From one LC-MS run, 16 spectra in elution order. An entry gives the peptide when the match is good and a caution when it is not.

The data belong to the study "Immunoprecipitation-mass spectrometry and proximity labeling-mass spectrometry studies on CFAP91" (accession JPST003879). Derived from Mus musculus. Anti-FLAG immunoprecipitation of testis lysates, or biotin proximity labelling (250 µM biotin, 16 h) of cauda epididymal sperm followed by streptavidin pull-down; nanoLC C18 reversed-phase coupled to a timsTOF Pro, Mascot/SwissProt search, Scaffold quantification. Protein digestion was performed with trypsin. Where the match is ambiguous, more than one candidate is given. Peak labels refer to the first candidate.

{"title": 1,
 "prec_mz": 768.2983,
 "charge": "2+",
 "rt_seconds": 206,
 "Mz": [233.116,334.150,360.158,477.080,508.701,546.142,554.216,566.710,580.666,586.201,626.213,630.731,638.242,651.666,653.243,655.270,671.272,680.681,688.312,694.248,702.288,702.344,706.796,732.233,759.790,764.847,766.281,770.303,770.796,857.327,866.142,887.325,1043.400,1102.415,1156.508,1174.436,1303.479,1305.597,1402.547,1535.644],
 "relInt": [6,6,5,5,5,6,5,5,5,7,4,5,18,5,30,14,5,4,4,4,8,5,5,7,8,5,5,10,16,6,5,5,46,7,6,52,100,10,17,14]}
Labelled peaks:
  233.12 y2 +VD
  766.28 y7
  655.27 b6
  770.30 b7 +D
  857.33 b8 +S
  1043.40 b10 +GE
  1174.44 b11 +M
  1303.48 b12 +E
  1402.55 b13 +V
  638.24 b6-NH3
  759.79 prec-NH3²⁺
  360.16 int. MEV
Call: (cam)-GSSQHTDSGEMEVD (tentative, 60%); alternatively GSSQH(cam)TDSGEMEVD (doubtful, 15%)
Neutral mass: 1534.582 Da

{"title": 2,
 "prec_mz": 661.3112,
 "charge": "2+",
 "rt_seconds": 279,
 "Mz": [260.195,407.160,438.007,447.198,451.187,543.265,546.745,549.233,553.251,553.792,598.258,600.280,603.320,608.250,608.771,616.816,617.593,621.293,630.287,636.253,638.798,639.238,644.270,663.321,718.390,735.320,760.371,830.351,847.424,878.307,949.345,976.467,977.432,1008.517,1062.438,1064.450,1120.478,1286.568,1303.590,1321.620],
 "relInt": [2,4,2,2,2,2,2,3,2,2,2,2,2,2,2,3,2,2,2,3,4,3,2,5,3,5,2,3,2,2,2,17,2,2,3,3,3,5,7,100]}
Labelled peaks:
  260.20 y2 +LK
  718.39 y6
  847.42 y7 +E
  976.47 y8 +E
  878.31 b6
  949.35 b7 +A
  1062.44 b8 +I
  447.20 a3
  1321.62 prec
Call: (cam)-C(cam)KEENC(cam)AILK (leaning, 65%); alternatively C(cam)K(cam)EENC(cam)AILK (doubtful, 5%)
Neutral mass: 1320.608 Da

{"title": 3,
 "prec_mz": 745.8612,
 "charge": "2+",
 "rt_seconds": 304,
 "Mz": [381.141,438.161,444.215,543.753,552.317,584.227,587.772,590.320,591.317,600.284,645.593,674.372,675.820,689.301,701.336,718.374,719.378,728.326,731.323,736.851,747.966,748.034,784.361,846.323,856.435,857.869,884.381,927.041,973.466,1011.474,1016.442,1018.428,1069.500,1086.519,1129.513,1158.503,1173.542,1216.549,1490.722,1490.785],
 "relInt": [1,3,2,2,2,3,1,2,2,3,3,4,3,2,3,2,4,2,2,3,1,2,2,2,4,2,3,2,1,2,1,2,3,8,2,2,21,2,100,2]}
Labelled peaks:
  590.32 y5
  718.37 y6 +Q
  1086.52 y10
  543.75 y10²⁺
  1173.54 y11 +S
  1016.44 b9
  1129.51 b10 +L
  1216.55 b11 +S
  701.34 y6-NH3
  1011.47 y9-H2O
  1069.50 y10-NH3
  884.38 b8-NH3
  736.85 prec-H2O²⁺
  1490.72 prec
Call: (cam)-IFSGSSHQDLSQK (doubtful, 35%); alternatively (cam)-LFSGSSHQDLSQK (doubtful, 35%)
Neutral mass: 1489.708 Da

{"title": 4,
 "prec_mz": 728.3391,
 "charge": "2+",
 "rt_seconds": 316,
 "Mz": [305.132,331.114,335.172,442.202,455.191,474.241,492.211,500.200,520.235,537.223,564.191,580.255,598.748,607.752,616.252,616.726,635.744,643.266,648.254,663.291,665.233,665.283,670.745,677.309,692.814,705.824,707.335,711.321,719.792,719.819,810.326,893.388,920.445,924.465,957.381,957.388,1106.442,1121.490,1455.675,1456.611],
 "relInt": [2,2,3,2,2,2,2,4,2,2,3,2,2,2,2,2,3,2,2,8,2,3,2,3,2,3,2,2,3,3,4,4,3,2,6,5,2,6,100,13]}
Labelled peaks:
  335.17 y2 +M(cam)K
  537.22 y4 +SD
  665.28 y5 +Q
  520.24 b4
  1121.49 b10
  648.25 y5-NH3
  719.82 prec-NH3²⁺
Call: KFEDATVQSDM(cam)K (tentative, 40%)
Neutral mass: 1454.664 Da

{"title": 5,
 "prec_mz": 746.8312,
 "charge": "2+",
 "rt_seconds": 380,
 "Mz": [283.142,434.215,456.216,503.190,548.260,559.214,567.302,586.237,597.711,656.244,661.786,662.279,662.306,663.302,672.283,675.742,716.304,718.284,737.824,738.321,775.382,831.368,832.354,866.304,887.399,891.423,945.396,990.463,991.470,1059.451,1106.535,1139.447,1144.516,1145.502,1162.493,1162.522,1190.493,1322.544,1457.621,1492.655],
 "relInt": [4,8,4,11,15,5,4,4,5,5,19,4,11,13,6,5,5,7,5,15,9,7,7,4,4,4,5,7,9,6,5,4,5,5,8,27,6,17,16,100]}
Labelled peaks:
  434.22 y3 +MQR
  548.26 y4 +N
  662.31 y5 +N
  775.38 y6 +L
  990.46 y8 +TN
  1162.52 y10 +GD
  1322.54 y11 +C(cam)
  661.79 y11²⁺
  503.19 b4
  718.28 b6 +TN
  831.37 b7 +L
  945.40 b8 +N
  1059.45 b9 +N
  1190.49 b10 +M
  1144.52 y10-H2O
  1145.50 y10-NH3
  586.24 b5-H2O
  1162.49 a10
  737.82 prec-H2O²⁺
  738.32 prec-NH3²⁺
  1492.66 prec
  456.22 int. NLNN
  991.47 y8+i
Call: (cam)-LC(cam)GDTNLNNMQR (fairly confident, 85%)
PTMs: carbamidomethylation on the N-terminus and carbamidomethylation on C2 | Neutral mass: 1491.648 Da

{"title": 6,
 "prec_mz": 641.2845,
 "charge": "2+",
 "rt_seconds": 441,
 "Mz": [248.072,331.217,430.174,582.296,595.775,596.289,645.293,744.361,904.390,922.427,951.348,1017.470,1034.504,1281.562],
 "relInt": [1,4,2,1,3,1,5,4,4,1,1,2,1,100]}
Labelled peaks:
  331.22 y2 +RR
  1034.50 y8
  248.07 b2 +SC(cam)
  951.35 b8
  645.29 y5-NH3
  744.36 y6-NH3
  904.39 y7-NH3
  1017.47 y8-NH3
  1281.56 prec
Call: SC(cam)LC(cam)VSEDRR (tentative, 60%)
Neutral mass: 1280.554 Da

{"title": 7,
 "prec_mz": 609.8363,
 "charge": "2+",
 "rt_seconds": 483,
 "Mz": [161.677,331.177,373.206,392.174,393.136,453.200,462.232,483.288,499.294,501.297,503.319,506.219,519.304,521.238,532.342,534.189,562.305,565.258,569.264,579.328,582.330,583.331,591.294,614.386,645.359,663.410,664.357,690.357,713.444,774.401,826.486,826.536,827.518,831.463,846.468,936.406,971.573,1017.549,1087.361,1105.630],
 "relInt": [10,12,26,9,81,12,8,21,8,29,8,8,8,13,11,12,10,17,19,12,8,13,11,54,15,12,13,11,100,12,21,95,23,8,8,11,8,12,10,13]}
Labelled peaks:
  373.21 y3 +PEK
  501.30 y4 +K
  614.39 y5 +L
  713.44 y6 +V
  826.54 y7 +L
  393.14 b3 +(cam)-GDY
  506.22 b4 +L
  846.47 b7 +VLK
  483.29 y4-H2O
  971.57 y8-H2O
Call: (cam)-GDYLVLKPEK (leaning, 65%); alternatively GD(cam)YLVLKPEK (doubtful, 5%)
Neutral mass: 1217.658 Da

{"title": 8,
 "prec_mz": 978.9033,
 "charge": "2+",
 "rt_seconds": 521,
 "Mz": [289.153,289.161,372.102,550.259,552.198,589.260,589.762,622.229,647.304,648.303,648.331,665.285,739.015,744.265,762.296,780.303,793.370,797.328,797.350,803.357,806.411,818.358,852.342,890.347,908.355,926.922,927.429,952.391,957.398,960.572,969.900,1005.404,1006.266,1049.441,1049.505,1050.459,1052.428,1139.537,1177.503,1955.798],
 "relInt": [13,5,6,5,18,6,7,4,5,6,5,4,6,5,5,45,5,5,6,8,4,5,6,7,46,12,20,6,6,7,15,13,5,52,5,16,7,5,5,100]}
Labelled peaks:
  289.16 y2 +NR
  952.39 y7
  1049.44 y8 +P
  1177.50 y9 +Q
  589.26 y9²⁺
  552.20 b4
  665.29 b5 +L
  780.30 b6 +D
  908.36 b7 +Q
  1005.40 b8 +P
  762.30 b6-H2O
  890.35 b7-H2O
  969.90 prec-H2O²⁺
  589.76 y9²⁺+i
Call: (cam)-TDDYLDQPC(cam)C(cam)ETINR (doubtful, 35%)
Neutral mass: 1955.792 Da

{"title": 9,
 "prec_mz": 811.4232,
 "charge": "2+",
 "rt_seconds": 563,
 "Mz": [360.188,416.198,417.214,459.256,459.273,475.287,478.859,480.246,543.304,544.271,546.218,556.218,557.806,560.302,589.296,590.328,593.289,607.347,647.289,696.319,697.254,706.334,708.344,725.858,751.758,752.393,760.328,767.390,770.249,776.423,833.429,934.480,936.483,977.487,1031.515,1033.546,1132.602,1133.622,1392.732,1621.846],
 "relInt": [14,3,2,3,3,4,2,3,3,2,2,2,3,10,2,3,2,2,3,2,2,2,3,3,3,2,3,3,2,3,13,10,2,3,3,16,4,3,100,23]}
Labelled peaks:
  475.29 y4
  776.42 y7 +SVD
  833.43 y8 +G
  417.21 y8²⁺
  934.48 y9 +T
  1033.55 y10 +V
  1132.60 y11 +V
  1392.73 y13 +PY
  589.30 b5
  557.81 y11-H2O²⁺
  1621.85 prec
  360.19 int. PYV
  459.26 int. PYVV
  560.30 int. PYVVT
Call: (cam)-TAPYVVTGSVDQTVK (leaning, 70%)
Neutral mass: 1620.832 Da

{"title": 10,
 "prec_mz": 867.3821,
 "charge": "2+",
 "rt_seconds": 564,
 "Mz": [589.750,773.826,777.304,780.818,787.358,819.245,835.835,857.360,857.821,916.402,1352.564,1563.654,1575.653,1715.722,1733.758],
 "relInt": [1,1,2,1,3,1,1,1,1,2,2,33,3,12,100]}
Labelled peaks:
  787.36 y7
  916.40 y8 +E
  1352.56 y12
  1563.65 y14 +PN
  773.83 y14-NH3²⁺
  1733.76 prec
Call: (cam)-LPNGDTYEGSYEFGK (tentative, 40%)
Neutral mass: 1732.750 Da

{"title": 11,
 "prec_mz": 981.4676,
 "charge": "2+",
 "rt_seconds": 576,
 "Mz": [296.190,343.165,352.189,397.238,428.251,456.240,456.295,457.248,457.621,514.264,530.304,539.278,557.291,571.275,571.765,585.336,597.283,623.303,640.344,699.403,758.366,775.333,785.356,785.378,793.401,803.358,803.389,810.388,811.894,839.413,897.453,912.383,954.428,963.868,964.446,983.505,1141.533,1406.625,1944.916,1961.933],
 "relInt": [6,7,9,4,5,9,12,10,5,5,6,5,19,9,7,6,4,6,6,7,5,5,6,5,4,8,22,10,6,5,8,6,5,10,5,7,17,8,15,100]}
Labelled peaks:
  456.30 y4
  585.34 y5 +E
  1141.53 y10
  571.28 y10²⁺
  810.39 y14²⁺
  343.17 b3 +(cam)-GEV
  456.24 b4 +I
  557.29 b5 +T
  539.28 b5-H2O
  803.39 b7-H2O
  428.25 a4
  1961.93 prec
Call: (cam)-GEVITTYC(cam)PANNEPIAR (doubtful, 35%)
Neutral mass: 1960.921 Da

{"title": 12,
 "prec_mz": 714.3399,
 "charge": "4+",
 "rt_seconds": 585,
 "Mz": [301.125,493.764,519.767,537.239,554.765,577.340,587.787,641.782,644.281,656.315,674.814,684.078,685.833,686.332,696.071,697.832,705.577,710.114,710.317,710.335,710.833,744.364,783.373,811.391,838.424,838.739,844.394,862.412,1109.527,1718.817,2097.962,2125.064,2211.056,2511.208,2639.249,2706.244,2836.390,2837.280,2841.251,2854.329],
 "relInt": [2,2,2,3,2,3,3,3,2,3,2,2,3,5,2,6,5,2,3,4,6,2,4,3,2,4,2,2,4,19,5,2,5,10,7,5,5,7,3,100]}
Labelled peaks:
  697.83 y11²⁺
  811.39 y13²⁺ +NI
  1718.82 y14 +P
  2097.96 y17 +QGH(cam)
  2211.06 y18 +L
  783.37 y19³⁺ +H
  2511.21 y20 +Y
  2639.25 y21 +Q
  685.83 y22⁴⁺ +T
  644.28 b5
  744.36 y6-NH3
  2854.33 prec
Call: NTQYHLQGH(cam)PNIISC(cam)LC(cam)VSEDRR (doubtful, 35%)
Neutral mass: 2853.330 Da

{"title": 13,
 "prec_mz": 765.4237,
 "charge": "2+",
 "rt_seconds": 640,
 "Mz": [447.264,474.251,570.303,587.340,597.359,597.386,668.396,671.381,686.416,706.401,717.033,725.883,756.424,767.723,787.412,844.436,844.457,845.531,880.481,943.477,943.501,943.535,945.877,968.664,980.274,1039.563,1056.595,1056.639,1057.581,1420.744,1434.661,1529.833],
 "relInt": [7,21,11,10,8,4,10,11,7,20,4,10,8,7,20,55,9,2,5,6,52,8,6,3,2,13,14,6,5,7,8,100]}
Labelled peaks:
  787.41 y6
  844.44 y7 +G
  943.50 y8 +V
  1056.60 y9 +I
  474.25 b5
  587.34 b6 +I
  686.42 b7 +V
  880.48 b9 +GH
  1039.56 y9-NH3
  668.40 b7-H2O
  756.42 prec-H2O²⁺
  1529.83 prec
Call: TTTAVIVGHYQLAR (fairly confident, 90%)
PTMs: none | Neutral mass: 1528.833 Da

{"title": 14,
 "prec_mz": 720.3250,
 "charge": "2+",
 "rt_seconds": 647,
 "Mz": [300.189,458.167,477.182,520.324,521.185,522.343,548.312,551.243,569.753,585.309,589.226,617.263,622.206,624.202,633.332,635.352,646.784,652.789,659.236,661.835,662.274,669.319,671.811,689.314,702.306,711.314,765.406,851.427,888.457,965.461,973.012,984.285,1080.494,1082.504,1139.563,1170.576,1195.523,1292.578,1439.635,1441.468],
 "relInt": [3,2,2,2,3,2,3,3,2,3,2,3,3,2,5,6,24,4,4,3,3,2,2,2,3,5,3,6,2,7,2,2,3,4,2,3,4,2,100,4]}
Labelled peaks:
  520.32 y4
  635.35 y5 +D
  851.43 y7 +SE
  965.46 y8 +N
  1080.49 y9 +N(deam)
  1195.52 y10 +D
  1292.58 y11 +P
  589.23 b5
  659.24 b6-NH3
  711.31 prec-H2O²⁺
  1439.64 prec
Call: FPDN(deam)NSEDFVVR (fairly confident, 95%)
PTMs: deamidation on N4 | Neutral mass: 1438.635 Da

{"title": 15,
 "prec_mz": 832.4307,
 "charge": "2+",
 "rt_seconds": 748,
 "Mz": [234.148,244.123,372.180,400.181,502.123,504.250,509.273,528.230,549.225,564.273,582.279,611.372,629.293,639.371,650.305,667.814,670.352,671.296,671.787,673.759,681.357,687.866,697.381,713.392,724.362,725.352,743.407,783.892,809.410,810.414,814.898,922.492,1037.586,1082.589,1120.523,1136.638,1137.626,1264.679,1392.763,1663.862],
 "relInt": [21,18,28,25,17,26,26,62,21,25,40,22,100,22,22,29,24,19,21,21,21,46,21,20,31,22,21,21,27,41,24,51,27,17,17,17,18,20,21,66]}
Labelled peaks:
  234.15 y2 +SK
  582.28 y5 +GQY
  681.36 y6 +V
  809.41 y7 +Q
  922.49 y8 +L
  1136.64 y10 +TI
  1264.68 y11 +Q
  1392.76 y12 +Q
  400.18 b3 +(cam)-DVQ
  629.29 b5 +QT
  1082.59 b9
  564.27 y5-H2O
  687.87 y12-H2O²⁺
  724.36 b6-H2O
  725.35 b6-NH3
  1663.86 prec
Call: (cam)-DVQQTILQVGQYSK (leaning, 65%); alternatively D(cam)VQQTILQVGQYSK (doubtful, 5%)
Neutral mass: 1662.847 Da

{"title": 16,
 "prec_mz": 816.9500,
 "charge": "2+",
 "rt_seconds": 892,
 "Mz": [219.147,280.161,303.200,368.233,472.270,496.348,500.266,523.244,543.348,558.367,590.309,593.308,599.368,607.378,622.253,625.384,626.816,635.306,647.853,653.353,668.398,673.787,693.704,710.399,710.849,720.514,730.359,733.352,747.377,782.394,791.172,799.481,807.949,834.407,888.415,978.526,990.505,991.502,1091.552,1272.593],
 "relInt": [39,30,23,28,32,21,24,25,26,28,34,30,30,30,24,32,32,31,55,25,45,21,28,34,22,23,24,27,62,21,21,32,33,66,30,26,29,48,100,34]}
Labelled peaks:
  303.20 y2 +VK(cam)
  747.38 y6
  834.41 y7 +S
  990.51 y9 +GV
  1091.55 y10 +T
  653.35 y12²⁺ +TL
  799.48 b8
  730.36 y6-NH3
  625.38 b6-H2O
  807.95 prec-H2O²⁺
Call: TILTLTGVSSLEDVK(cam) (doubtful, 10%); alternatively TILTLTGVSSLED(cam)VK (doubtful, 10%); alternatively TILTLTGVSSLE(cam)DVK (doubtful, 10%)
Neutral mass: 1631.885 Da